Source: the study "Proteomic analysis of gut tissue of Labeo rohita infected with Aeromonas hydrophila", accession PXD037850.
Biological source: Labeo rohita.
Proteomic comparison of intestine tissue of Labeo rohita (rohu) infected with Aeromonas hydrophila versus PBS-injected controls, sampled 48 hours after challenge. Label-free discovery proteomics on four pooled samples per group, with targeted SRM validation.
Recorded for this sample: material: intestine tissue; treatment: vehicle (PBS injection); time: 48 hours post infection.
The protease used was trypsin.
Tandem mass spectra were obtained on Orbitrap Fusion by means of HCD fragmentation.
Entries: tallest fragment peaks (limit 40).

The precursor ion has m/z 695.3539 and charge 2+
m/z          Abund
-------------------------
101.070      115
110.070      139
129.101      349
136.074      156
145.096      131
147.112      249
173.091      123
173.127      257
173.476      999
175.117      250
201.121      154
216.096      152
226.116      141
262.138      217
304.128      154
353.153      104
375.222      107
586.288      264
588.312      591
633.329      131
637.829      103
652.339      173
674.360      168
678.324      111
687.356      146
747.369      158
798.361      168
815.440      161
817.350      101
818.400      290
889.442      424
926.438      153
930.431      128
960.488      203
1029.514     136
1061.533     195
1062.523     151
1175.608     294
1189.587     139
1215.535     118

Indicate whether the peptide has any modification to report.
No, nothing to report.

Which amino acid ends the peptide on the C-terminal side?
That is arginine (R).

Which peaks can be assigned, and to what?
889.442 -> y10; 818.400 -> y9; 586.288 -> y13-18^2; 173.127 -> a2; 175.117 -> y1; 960.488 -> y11; 1061.533 -> y12; 747.369 -> y8; 201.121 -> b2; 1189.587 -> y13; 633.329 -> y7; 101.070 -> Q immonium

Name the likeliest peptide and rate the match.
TVQTAAANAASSAAR [90%]

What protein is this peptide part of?
Secretory carrier-associated membrane protein (H4Q32_019767, A0ABQ8LLW7), residues 414 to 428 (other genes whose proteins hold it: 1).